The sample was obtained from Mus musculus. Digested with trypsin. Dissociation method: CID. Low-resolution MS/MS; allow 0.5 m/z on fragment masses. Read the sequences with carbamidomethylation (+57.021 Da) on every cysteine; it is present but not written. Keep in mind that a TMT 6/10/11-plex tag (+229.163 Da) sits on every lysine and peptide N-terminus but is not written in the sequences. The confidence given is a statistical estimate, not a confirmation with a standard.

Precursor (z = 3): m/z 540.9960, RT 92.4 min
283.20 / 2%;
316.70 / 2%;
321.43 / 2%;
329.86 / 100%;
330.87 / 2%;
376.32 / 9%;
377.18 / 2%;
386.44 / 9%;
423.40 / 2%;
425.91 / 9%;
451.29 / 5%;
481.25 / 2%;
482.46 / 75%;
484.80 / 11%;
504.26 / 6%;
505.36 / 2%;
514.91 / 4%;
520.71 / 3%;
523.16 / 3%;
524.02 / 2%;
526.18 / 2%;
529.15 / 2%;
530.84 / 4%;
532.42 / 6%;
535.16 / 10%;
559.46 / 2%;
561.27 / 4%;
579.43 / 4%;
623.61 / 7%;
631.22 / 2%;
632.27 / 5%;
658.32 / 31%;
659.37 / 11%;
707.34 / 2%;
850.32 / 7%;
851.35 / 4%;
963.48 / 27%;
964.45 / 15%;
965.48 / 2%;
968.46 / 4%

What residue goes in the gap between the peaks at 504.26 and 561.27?
The spacing comes out at 57.01. That corresponds to glycine (G), residue mass 57.02.

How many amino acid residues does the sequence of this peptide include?
11 residues in total.

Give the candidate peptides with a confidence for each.
GVTSYLLPGQK [almost certain, 99%]

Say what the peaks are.
376.32 y1
504.26 y2
561.27 y3
658.32 y4
329.86 y4(2+)
386.44 y5(2+)
850.32 b6
425.91 b6(2+)
963.48 b7
482.46 b7(2+)
530.84 b8(2+)
535.16 precursor-H2O(3+)
377.18 y1 13C
505.36 y2 13C
659.37 y4 13C
851.35 b6 13C
964.45 b7 13C

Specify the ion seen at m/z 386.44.
m/z 386.44 represents y5(2+), namely the last 5 residues (LPGQK), charge 2+.

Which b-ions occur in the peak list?
b6, b7 and b8.